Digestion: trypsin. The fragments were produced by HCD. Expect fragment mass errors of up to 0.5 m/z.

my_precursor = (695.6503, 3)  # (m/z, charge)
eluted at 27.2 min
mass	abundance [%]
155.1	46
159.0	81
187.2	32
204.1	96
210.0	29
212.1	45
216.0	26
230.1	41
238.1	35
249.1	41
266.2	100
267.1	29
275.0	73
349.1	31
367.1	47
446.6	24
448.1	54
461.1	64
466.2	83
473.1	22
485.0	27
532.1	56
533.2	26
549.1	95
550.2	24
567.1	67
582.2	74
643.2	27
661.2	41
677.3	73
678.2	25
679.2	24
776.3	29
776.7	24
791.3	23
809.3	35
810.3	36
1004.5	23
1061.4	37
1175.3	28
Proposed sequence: no peptide assigned